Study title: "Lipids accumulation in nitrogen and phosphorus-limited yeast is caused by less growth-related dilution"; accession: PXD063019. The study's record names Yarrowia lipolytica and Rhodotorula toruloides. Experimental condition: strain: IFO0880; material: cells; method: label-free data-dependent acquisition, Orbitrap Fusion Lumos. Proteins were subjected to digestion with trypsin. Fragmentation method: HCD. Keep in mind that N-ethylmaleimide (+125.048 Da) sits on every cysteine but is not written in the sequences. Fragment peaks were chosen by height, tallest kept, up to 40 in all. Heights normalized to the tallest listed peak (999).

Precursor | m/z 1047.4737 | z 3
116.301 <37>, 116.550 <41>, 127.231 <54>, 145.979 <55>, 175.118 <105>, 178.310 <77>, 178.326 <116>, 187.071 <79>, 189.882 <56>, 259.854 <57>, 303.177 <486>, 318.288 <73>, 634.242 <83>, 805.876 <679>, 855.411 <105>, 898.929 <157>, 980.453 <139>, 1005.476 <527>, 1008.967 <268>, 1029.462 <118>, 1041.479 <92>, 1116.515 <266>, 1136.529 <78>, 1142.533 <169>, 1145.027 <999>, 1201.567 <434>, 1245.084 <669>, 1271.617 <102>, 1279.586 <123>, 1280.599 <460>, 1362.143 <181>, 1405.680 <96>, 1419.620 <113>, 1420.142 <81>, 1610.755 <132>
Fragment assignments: {"y1": 175.12, "y2": 303.18, "y8": 1005.48, "y9": 1142.53, "y10": 1279.59, "y13": 1610.76, "y13++": 805.88, "y14++": 855.41, "y15++": 898.93, "y16++": 980.45, "y17++": 1008.97, "y19++": 1116.52, "y20++": 1145.03, "y21++": 1201.57, "y24++": 1362.14, "b27++": 1419.62, "y20-NH3++": 1136.53, "b7-H2O": 634.24, "parent-H2O+++": 1041.48, "int(GE)": 187.07}
First choice: GSGESYASLGSQGYSVPAYHHPQQAYDQR (99%)
Modifications: none | Calculated mass: 3139.4020 Da | Precursor error: -0.9 ppm | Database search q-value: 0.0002 | Source protein: BHLH domain-containing protein (FGENESH: predicted gene_5.282, A0A0K3CI37) | Residues: 297-325 | Measured neutral mass: 3139.399 Da